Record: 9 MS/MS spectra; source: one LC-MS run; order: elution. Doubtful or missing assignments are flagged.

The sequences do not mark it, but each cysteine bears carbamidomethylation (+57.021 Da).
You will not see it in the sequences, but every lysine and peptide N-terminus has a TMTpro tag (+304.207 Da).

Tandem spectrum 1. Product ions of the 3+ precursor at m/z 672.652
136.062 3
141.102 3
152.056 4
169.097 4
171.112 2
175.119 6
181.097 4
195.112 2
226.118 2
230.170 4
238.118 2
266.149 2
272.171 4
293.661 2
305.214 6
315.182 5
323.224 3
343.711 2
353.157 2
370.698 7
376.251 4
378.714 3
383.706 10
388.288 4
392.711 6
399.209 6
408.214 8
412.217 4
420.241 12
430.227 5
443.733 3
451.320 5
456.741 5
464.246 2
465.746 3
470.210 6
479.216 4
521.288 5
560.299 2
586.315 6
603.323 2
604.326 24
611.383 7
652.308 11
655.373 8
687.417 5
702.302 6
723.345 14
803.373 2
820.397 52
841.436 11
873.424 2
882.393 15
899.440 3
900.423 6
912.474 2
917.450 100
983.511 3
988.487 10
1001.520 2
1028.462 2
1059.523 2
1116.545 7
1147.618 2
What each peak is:
ion	m/z
y1 +R	175.119
y4 +TST	464.246
y6 +GM	652.308
y7 +A	723.345
y8 +P	820.397
y9 +P	917.450
y10 +A	988.487
y11 +A	1059.523
y12 +G	1116.545
b1 +N[+0.9840]	420.241
b3 +T[+79.9663]T	702.302
b7	1028.462
y8-NH3	803.373
y9-H2O	899.440
y9-NH3	900.423
b3-H3PO4	604.326
b5-H2O	882.393
b8-H3PO4	1001.520
internal AP-CO	141.102
internal AP	169.097
internal PP	195.112
internal PAG	226.118
internal APP	266.149
whole tag	305.214
Top hit: N[+0.9840]T[+79.9663]TPTGAAPPAGMTSTR
Conf.: probable, 90%
Not ruled out: none

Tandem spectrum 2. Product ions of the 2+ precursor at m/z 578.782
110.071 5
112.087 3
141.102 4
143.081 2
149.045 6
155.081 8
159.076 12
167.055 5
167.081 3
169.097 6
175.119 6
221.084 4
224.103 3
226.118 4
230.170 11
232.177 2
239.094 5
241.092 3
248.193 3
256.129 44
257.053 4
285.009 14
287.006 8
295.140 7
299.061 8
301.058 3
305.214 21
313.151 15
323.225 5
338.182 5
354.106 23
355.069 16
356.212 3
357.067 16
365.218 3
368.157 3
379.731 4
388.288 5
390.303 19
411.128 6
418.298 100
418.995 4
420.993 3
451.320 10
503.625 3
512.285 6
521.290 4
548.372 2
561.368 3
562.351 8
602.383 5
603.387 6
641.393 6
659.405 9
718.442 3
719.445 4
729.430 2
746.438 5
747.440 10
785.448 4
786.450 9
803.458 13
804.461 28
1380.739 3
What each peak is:
ion	m/z
y2 +AS[+79.9663]	257.053
y3 +P	354.106
y4 +G	411.128
b1 +L	418.298
b3 +PS	602.383
b4 +G	659.405
b5 +S	746.438
b6 +G	803.458
y2-H3PO4	159.076
y3-H3PO4	256.129
y4-H3PO4	313.151
b4-H2O	641.393
b6-H2O	785.448
a1	390.303
a5	718.442
internal PA-CO	141.102
internal GP	155.081
internal PA	169.097
internal GPA	226.118
whole tag	305.214
Top hit: LPSGSGPAS[+79.9663]
Conf.: confident, 99%
Not ruled out: none

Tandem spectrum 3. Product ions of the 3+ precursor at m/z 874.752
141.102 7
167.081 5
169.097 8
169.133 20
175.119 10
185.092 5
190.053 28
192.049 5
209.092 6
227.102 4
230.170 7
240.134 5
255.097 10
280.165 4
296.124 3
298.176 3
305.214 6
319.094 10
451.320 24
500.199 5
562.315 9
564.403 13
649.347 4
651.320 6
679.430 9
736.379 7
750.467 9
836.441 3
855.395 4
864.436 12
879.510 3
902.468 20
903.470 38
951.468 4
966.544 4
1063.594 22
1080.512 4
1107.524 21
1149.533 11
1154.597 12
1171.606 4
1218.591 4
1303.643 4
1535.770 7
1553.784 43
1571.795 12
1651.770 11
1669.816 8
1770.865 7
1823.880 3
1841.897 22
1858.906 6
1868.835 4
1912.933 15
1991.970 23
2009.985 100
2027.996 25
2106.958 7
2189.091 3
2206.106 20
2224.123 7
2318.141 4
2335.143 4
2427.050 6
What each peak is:
ion	m/z
y1 +K	451.320
y2 +I	564.403
y3 +D	679.430
y4 +A	750.467
y5 +E	879.510
y6 +S	966.544
y7 +P	1063.594
b3 +AAD	562.315
b4 +S	649.347
b5 +S	736.379
b6 +Q	864.436
b7 +S	951.468
b8 +E	1080.512
b9-H3PO4	1149.533
a6	836.441
whole tag	305.214
Top hit: AADSSQSES[+79.9663]PSQPSEADIK
Conf.: probable, 90%
Not ruled out: AADSSQSESPS[+79.9663]QPSEADIK - unlikely, 10%
The site of the modification is ambiguous.

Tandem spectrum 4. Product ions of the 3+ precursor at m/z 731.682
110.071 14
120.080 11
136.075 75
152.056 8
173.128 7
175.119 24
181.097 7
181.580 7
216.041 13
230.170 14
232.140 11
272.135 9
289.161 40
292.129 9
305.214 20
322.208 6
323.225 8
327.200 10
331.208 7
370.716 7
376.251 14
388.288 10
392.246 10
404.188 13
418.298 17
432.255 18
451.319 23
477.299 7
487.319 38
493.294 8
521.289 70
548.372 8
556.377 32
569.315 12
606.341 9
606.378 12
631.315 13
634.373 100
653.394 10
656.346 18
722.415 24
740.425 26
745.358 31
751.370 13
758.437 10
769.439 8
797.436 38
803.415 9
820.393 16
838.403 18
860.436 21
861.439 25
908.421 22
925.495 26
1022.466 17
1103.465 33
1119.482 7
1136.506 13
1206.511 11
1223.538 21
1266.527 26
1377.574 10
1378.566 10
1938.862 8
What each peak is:
ion	m/z
y1 +R	175.119
y2 +G	232.140
y3 +V	331.208
y4 +T	432.255
y5 +H	569.315
y6 +S	656.346
y7 +F	803.415
y8 +G	860.436
y9 +Y[+79.9663]	1103.465
y10 +Y	1266.527
b1 +S	392.246
b2 +E	521.289
b3 +I	634.373
b4 +Y	797.436
b5 +Q	925.495
a2	493.294
a3	606.378
a4	769.439
internal YQ	292.129
immonium H	110.071
immonium F	120.080
immonium Y	136.075
immonium Y(ph)	216.041
whole tag	305.214
y8 iso1	861.439
Top hit: SEIYQYY[+79.9663]GFSHTVGR picked at isotope +2
Conf.: probable, 95%
Not ruled out: none

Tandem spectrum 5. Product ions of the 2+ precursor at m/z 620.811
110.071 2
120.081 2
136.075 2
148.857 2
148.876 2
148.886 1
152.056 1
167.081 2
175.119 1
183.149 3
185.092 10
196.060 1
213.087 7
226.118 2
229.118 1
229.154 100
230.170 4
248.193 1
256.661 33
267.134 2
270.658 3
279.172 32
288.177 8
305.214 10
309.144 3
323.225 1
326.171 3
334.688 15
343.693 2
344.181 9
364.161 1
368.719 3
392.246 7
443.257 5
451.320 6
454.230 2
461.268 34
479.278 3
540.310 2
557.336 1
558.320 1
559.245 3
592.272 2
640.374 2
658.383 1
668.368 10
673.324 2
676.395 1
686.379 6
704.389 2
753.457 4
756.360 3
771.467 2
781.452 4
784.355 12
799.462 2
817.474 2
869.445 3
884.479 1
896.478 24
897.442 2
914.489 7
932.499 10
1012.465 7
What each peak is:
ion	m/z
y2 +PL	229.154
y3 +D	344.181
b1 +S	392.246
b2 +S[+79.9663]	559.245
b4 +PQ	784.355
b5 +L	897.442
b6 +D	1012.465
y3-H2O	326.171
b2-H3PO4	461.268
b3-H3PO4	558.320
b4-H3PO4	686.379
b5-H3PO4	799.462
b6-H3PO4	914.489
a4	756.360
a5	869.445
internal DP-CO	185.092
internal DP	213.087
internal PQ	226.118
internal LD	229.118
internal PQLD	454.230
whole tag	305.214
Top hit: SS[+79.9663]PQLDPL
Conf.: confident, 99%
Not ruled out: none

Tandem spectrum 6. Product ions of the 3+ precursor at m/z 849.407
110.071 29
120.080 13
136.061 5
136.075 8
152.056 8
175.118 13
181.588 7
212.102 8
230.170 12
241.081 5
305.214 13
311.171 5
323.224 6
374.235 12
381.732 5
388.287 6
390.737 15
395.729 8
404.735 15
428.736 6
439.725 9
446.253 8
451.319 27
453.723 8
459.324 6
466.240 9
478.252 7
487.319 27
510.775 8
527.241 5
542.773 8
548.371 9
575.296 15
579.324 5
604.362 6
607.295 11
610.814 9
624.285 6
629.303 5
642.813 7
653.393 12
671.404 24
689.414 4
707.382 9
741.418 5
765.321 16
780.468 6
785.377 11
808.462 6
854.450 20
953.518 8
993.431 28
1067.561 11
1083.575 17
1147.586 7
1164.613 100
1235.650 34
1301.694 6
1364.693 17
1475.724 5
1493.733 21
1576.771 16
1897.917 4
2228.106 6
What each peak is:
ion	m/z
y1 +R	175.118
y3 +YQ	466.240
y4 +L	579.324
y5 +Q	707.382
y6 +F	854.450
y7 +V	953.518
y8 +N	1067.561
y9 +P	1164.613
y10 +A	1235.650
y11 +E	1364.693
y12 +E	1493.733
b5++	453.723
b6++ +M[+15.9949]	527.241
y9-NH3	1147.586
y12-H2O	1475.724
y13-CH4SO	1576.771
y16-CH4SO	1897.917
b2-H3PO4	487.319
b4-H3PO4	671.404
b5-H3PO4	808.462
b5-H3PO4++	404.735
b6-H3PO4++	478.252
b7-H3PO4++	542.773
b8-H3PO4++	607.295
b9-H3PO4++	642.813
internal PN	212.102
internal PNV	311.171
immonium H	110.071
immonium F	120.080
immonium Y	136.075
whole tag	305.214
Top hit: S[+79.9663]LPSHM[+15.9949]EEAPNVFQLYQR
Conf.: probable, 95%
Not ruled out: none

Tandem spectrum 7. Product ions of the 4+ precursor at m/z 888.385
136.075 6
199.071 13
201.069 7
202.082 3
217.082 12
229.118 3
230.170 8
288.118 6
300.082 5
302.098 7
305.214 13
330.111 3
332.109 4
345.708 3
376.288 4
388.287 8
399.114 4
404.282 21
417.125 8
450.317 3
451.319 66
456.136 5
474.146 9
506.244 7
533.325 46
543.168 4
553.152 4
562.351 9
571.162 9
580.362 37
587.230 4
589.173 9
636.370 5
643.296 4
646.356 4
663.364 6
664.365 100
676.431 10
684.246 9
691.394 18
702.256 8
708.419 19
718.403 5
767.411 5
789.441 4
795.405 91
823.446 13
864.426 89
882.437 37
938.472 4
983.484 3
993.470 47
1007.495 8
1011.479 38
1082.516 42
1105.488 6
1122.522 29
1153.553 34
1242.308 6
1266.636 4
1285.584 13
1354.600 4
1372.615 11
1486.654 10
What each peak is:
ion	m/z
y1 +K	451.319
y2 +E	580.362
y3 +Q	708.419
y4 +D	823.446
y5 +D	938.472
b1 +V	404.282
b2 +E	533.325
b3 +M	664.365
b4 +M	795.405
b5 +S	882.437
b6 +E	1011.479
b7 +A	1082.516
b8 +A	1153.553
b9 +L	1266.636
y2-H2O	562.351
y3-NH3	691.394
y3-H2O++	345.708
y6-H3PO4	1007.495
y7-H3PO4	1122.522
y8-H3PO4	1285.584
y8-H3PO4++	643.296
y9-H3PO4	1372.615
y10-H3PO4	1486.654
b3-H2O	646.356
b5-H2O	864.426
b6-H2O	993.470
a1	376.288
a3	636.370
a4	767.411
a6	983.484
internal SE-H2O	199.071
internal NS	202.082
internal SE	217.082
internal DL	229.118
internal SEA	288.118
internal N[+0.9840]GE	302.098
internal N[+0.9840]GED	417.125
immonium Y	136.075
whole tag	305.214
Top hit: VEMMSEAALNGN[+0.9840]GEDLNSYDS[+79.9663]DDQEK
Conf.: possible, 45%
Not ruled out: VEMMSEAALN[+0.9840]GNGEDLNSYDS[+79.9663]DDQEK - possible, 45%; something unlisted - unlikely, 10%

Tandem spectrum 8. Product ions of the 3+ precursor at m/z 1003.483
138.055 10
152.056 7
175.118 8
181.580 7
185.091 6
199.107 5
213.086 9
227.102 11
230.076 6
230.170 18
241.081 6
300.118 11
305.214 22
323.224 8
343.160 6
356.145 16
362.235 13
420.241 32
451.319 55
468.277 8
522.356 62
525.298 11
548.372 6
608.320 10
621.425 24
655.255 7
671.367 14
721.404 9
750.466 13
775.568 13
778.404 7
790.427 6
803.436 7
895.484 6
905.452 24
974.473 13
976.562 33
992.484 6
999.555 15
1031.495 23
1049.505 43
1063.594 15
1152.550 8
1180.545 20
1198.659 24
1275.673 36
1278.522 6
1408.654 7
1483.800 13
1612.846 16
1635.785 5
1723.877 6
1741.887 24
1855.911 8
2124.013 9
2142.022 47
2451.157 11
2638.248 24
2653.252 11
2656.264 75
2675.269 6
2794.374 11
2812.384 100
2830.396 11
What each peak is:
ion	m/z
y1 +K	451.319
y2 +A	522.356
y3 +V	621.425
y4 +E	750.466
y6 +PE	976.562
y7 +S	1063.594
y9 +PD	1275.673
b1 +N[+0.9840]	420.241
b9	1278.522
b5-H3PO4	790.427
b6-H3PO4	905.452
b7-H3PO4	992.484
b8-H3PO4	1049.505
b9-H3PO4	1180.545
b11-H3PO4	1408.654
b13-H3PO4	1635.785
internal PDS	300.118
internal IDN	343.160
internal PEE	356.145
internal PDSPEE	655.255
whole tag	305.214
Top hit: N[+0.9840]S[+79.9663]TLSDSGMIDNLPDSPEEVAK
Conf.: probable, 90%
Not ruled out: none

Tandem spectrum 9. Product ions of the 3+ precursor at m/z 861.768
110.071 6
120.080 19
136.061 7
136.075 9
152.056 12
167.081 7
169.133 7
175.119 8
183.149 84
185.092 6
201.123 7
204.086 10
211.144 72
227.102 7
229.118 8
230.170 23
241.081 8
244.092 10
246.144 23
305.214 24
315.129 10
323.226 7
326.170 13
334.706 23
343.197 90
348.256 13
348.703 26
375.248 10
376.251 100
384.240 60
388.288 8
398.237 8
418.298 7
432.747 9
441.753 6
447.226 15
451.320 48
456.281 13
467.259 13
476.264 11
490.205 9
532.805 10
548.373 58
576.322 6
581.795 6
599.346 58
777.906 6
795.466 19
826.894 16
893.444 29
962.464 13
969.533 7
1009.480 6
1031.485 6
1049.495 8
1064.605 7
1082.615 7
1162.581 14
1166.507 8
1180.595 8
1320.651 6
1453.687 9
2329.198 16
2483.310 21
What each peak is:
ion	m/z
y2 +LN	246.144
y3 +P	343.197
y4 +L	456.281
b1 +A	376.251
b6	893.444
b9 +SSL	1180.595
b12 +SAD	1453.687
y2-NH3	229.118
y3-NH3	326.170
b4-H3PO4	599.346
b6-H3PO4	795.466
b7-H2O	962.464
b8-H3PO4	969.533
b8-H2O	1049.495
b9-H3PO4	1082.615
b9-H2O	1162.581
b11-H2O	1320.651
a1	348.256
internal ADQ	315.129
whole tag	305.214
Top hit: APGS[+79.9663]PVSSLSADQASSSTLLPLN
Conf.: probable, 90%
Not ruled out: none

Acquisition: The sample was prepared from Mus musculus. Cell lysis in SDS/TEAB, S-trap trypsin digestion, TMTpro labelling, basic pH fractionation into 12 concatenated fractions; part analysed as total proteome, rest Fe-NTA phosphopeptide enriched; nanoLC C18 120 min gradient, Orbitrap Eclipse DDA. Conditions of this sample: material: chondrocytes; extract: phosphopeptide enriched (Fe-NTA); fraction: 08. The proteins underwent trypsin digestion.